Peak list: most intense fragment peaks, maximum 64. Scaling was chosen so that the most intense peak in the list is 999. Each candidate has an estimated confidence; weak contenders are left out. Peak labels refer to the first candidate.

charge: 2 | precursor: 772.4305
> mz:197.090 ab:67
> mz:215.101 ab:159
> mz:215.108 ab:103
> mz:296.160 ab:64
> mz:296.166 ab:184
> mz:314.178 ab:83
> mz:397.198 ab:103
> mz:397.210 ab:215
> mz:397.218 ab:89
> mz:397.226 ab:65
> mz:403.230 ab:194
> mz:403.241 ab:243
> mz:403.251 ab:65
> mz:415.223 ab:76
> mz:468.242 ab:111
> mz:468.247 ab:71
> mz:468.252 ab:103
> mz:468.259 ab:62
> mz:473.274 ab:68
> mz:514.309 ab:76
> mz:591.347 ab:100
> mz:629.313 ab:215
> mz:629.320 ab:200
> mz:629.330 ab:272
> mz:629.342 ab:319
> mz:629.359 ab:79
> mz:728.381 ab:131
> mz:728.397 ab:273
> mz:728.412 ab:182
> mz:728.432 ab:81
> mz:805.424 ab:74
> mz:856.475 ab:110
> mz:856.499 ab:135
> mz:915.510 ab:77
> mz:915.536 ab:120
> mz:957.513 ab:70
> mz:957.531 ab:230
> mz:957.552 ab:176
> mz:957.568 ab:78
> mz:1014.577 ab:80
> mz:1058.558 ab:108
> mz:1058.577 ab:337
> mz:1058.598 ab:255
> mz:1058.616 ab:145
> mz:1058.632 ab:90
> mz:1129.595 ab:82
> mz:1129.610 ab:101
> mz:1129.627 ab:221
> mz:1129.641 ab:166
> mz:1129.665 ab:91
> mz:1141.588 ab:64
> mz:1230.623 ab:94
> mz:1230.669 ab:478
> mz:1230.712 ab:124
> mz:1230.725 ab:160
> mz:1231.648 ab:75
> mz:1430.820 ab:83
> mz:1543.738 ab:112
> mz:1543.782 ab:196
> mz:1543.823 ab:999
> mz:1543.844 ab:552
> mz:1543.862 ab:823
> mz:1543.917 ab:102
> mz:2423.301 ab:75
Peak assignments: 403.230: y3+, 629.330: y5+, 728.397: y6+, 856.499: y7+, 957.531: y8+, 1058.577: y9+, 1129.627: y10+, 1230.669: y11+, 1430.820: y13+, 215.101: b2+, 314.178: b3+, 415.223: b4+, 915.510: b9+, 1141.588: b11+, 197.090: b2-H2O+, 296.160: b3-H2O+, 397.210: b4-H2O+, 468.247: b5-H2O+, 1543.844: prec+
Sequence: [Acetyl]-ATVTATTKVPEIRD
Conf.: 90%
Close rivals: -
Calculated mass: 1542.8253 Da; Precursor error: +13.7 ppm; Explained intensity: 34%; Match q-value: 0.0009; Protein: RuvB-like 2 (RUVBL2, Q9Y230); Protein positions: 2-15; Protein's organism: Homo sapiens; Measured neutral mass: 1542.846 Da

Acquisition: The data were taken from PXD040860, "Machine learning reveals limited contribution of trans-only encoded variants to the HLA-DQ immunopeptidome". This one is from Homo sapiens. Experimental condition: run type: fraction series; strain: IHW09100; material: HLA-homozygous B lymphoblastoid cells; medium: RPMI with 15% fetal bovine serum and sodium pyruvate; extract: HLA-DQ-bound peptides (SPVL3 antibody affinity eluate); fraction: RP-HPLC fraction 19. Protease treatment was omitted before the peptides were measured. The data come from TripleTOF 5600.